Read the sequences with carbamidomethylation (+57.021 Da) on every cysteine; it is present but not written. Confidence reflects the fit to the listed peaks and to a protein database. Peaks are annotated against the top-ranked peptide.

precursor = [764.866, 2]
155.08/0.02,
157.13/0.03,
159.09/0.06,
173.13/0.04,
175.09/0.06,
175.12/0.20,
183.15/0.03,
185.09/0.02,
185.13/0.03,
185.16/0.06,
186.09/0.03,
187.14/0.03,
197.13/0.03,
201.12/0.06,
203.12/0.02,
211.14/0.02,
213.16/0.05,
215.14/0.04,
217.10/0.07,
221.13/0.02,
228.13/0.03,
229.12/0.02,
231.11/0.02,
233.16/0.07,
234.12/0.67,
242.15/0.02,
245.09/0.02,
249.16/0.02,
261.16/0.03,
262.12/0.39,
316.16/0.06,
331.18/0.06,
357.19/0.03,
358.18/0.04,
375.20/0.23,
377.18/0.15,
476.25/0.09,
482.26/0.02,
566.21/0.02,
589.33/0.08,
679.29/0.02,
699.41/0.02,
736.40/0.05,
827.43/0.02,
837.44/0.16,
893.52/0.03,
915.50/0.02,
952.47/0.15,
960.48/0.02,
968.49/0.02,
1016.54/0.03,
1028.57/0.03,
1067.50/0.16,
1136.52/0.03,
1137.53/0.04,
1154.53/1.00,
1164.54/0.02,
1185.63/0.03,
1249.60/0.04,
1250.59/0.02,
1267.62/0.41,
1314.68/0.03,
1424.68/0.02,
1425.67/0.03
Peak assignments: 175.12 y1 +R, 377.18 y3 +SD, 476.25 y4 +V, 589.33 y5 +L, 736.40 y6 +F, 837.44 y7 +T, 952.47 y8 +D, 1067.50 y9 +D, 1154.53 y10 +S, 1267.62 y11 +I, 262.12 b2 +NF, 375.20 b3 +I, 1136.52 y10-H2O, 1249.60 y11-H2O, 1250.59 y11-NH3, 245.09 b2-NH3, 357.19 b3-H2O, 358.18 b3-NH3, 234.12 a2, 173.13 int. IS-CO, 185.16 int. LV-CO, 201.12 int. IS, 213.16 int. LV, 233.16 int. FI-CO, 261.16 int. FI
Call: NFISDDTFLVSDR
Confidence: confident, 99%
Molecular formula: C67H101N17O24
Calculated monoisotopic mass: 1527.7205 Da
Share of listed intensity explained: 78%
Bond coverage: 10 of 12
Protein match: Acetyl-coenzyme A carboxylase carboxyl transferase subunit beta, chloroplastic (accD, Q3C1J3)
Position in protein: 70-82

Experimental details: This sample is of Nicotiana benthamiana origin. The sample: material: leaf; treatment: biotin labelling; time: 30 min; extract: streptavidin enrichment of biotinylated proteins. Proteins were subjected to digestion with trypsin. Note that the data were acquired on Q Exactive with HCD fragmentation.